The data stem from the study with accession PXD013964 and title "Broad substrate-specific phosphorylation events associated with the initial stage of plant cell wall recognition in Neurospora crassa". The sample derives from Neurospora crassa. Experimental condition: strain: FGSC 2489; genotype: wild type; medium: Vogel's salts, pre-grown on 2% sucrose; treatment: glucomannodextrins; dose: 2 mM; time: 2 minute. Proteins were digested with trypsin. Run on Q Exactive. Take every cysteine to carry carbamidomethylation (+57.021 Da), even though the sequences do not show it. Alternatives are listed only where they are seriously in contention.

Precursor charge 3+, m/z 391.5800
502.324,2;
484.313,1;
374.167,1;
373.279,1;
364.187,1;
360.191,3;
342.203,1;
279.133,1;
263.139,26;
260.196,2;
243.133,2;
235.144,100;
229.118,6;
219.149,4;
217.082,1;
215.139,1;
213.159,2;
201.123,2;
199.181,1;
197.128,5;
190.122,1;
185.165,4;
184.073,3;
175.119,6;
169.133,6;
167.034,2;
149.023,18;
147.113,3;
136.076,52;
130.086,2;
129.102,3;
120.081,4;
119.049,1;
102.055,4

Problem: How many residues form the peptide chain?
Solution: The peptide has 10 residues.

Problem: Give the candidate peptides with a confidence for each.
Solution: LVPVYVELLK
Probability: 99%
Could also be: none close

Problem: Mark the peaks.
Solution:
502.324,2 [y4];
484.313,1 [y4-H2O];
374.167,1 [unknown];
373.279,1 [y3];
364.187,1 [unknown];
360.191,3 [int(PVY)];
342.203,1 [int(VEL)];
279.133,1 [unknown];
263.139,26 [unknown];
260.196,2 [y2];
243.133,2 [unknown];
235.144,100 [unknown];
229.118,6 [unknown];
219.149,4 [unknown];
217.082,1 [unknown];
215.139,1 [unknown];
213.159,2 [b2];
201.123,2 [unknown];
199.181,1 [unknown];
197.128,5 [unknown];
190.122,1 [unknown];
185.165,4 [a2];
184.073,3 [unknown];
175.119,6 [unknown];
169.133,6 [unknown];
167.034,2 [unknown];
149.023,18 [unknown];
147.113,3 [y1];
136.076,52 [Imm-Y];
130.086,2 [y1-NH3];
129.102,3 [y1-H2O];
120.081,4 [unknown];
119.049,1 [unknown];
102.055,4 [Imm-E]

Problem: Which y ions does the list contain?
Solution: y1, y2, y3 and y4.